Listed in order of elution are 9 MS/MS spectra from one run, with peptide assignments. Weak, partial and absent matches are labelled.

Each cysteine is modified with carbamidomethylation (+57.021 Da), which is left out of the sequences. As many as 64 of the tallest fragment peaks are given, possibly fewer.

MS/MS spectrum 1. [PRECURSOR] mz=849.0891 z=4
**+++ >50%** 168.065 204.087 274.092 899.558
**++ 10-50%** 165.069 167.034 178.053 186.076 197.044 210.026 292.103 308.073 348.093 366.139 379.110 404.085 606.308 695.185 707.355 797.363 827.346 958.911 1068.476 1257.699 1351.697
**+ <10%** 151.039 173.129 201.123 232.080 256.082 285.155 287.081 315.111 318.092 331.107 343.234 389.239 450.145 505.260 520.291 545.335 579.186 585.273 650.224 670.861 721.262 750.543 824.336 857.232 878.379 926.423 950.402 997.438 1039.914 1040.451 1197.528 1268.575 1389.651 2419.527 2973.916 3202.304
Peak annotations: nothing assigned
Best match: unidentified
Neutral mass: 3392.327 Da

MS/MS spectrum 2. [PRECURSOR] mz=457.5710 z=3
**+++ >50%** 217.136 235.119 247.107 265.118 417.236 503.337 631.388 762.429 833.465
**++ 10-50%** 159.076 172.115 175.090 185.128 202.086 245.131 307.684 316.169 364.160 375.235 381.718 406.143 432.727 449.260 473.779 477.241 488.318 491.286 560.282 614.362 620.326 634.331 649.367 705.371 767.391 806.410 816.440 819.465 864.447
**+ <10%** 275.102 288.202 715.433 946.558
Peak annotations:
631.388  y5
762.429  y6 +M
381.718  y6(2+)
833.465  y7 +A
417.236  y7(2+)
946.558  y8 +I
473.779  y8(2+)
614.362  y5-NH3
307.684  y5-NH3(2+)
816.440  y7-NH3
275.102  b2-H2O
406.143  b3-H2O
265.118  a2
185.128  int(IA)
217.136  int(MI-CO)
245.131  int(MI)
316.169  int(MIA)
Best match: EYMIAMQSLRK selected as M+1 (0.90)
Chemical formula: C59H100N16O17S2
Explained intensity: 51%
Neutral mass: 1369.691 Da (M+1 peak)
Residues the ladder does not order: E1-M3, Q7-K11

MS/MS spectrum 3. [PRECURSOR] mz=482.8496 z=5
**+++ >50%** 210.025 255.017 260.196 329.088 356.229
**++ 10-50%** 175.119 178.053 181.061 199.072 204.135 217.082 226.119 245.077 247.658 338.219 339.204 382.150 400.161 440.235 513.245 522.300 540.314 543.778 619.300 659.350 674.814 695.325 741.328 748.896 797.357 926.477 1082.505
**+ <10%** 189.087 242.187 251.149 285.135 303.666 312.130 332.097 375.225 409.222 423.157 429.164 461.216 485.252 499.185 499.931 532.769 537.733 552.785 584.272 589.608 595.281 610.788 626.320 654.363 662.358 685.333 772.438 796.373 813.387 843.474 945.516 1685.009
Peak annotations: nothing assigned
Best match: unknown
Neutral mass: 2409.212 Da

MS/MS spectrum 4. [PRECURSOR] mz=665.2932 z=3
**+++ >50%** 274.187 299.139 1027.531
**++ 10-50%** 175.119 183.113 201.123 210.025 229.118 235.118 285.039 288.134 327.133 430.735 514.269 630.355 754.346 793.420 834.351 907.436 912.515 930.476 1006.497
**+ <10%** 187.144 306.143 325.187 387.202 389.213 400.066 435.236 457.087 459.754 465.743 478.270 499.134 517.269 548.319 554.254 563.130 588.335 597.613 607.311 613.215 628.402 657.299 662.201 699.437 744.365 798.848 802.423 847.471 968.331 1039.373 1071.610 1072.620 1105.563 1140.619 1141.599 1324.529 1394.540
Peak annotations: nothing assigned
Best match: no reliable match
Neutral mass: 1992.858 Da

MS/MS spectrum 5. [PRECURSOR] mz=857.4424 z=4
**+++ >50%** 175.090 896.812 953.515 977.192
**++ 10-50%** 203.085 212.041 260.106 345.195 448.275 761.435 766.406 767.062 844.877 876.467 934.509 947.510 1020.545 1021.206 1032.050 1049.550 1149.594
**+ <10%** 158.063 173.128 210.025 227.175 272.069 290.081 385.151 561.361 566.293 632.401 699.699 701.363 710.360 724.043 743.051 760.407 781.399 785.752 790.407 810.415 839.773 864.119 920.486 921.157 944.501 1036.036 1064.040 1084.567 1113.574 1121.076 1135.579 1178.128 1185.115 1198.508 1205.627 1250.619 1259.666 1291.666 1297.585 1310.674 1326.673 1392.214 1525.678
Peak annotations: nothing assigned
Best match: no peptide assigned
Neutral mass: 3425.740 Da

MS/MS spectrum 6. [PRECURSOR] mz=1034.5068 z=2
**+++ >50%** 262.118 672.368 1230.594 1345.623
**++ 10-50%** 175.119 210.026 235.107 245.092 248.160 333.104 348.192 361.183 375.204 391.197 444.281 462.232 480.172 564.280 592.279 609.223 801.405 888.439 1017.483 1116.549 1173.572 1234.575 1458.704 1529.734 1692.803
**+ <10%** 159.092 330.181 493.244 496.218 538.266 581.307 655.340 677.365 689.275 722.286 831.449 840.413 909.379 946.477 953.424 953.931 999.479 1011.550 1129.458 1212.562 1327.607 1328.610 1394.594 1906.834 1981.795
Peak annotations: nothing assigned
Best match: no reliable match
Neutral mass: 2066.999 Da

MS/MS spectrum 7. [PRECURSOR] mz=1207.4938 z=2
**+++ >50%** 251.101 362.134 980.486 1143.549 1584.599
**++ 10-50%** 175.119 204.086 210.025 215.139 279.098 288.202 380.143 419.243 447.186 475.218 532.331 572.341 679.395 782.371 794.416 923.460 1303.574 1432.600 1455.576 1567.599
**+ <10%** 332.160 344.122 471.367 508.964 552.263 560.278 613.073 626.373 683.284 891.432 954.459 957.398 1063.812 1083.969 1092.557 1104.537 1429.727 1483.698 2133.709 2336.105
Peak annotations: nothing assigned
Best match: no reliable match
Neutral mass: 2412.973 Da

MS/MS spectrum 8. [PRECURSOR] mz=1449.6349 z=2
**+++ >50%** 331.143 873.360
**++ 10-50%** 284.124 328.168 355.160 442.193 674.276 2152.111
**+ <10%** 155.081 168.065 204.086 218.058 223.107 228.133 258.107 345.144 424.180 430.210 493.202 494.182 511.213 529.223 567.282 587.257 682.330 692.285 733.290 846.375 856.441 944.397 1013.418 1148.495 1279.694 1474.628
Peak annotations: nothing assigned
Best match: no reliable match
Neutral mass: 2897.255 Da

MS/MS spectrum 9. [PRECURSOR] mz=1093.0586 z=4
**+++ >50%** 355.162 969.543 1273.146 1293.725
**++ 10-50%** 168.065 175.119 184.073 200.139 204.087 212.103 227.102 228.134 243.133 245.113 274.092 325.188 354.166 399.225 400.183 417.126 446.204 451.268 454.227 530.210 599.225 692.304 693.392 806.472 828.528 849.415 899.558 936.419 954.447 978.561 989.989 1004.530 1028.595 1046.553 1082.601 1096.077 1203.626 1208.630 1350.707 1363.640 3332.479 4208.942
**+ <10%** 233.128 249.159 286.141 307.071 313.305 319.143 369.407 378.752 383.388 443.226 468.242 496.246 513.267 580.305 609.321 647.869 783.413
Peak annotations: nothing assigned
Best match: unidentified
Neutral mass: 4368.205 Da

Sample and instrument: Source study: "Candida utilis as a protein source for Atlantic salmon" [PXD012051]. Organism of origin: Salmo salar. Digest: trypsin. The experiment used Q Exactive as its mass spectrometer.